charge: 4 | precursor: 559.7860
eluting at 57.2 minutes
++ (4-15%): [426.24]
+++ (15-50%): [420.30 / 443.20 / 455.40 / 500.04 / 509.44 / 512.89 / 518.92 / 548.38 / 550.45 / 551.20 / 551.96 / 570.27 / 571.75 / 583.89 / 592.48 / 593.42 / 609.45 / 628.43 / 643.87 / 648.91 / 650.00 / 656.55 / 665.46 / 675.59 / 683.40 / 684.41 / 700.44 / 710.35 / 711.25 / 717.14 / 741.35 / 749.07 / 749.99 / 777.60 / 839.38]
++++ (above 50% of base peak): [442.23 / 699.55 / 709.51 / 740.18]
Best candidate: KFTTMMVTLNC(cam)PELQPPTK
Posterior probability: 99%
Calculated monoisotopic mass: 2235.1102 Da | Bonds covered: 9 of 18 | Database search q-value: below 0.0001 | Protein: Gremlin-1 (Grem1, O70326) | Location: 148-166 | Observed mass: 2235.115 Da
Matched peaks:
420.30 b7++
442.23 y4+
443.20 y4+ iso1
455.40 y8++
570.27 y5+
592.48 y10++
609.45 b5+
648.91 y11++
683.40 y6+
684.41 y6+ iso1
699.55 y12++
749.07 y13++
777.60 b13++
839.38 b7+

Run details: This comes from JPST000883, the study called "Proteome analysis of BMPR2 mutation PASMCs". Species: Mus musculus. The sample: material: pulmonary artery smooth muscle cells; treatment: hypoxia. Cleaved with trypsin. The experiment used Orbitrap Fusion ETD as its mass spectrometer. Fragment tolerance: 0.5 m/z.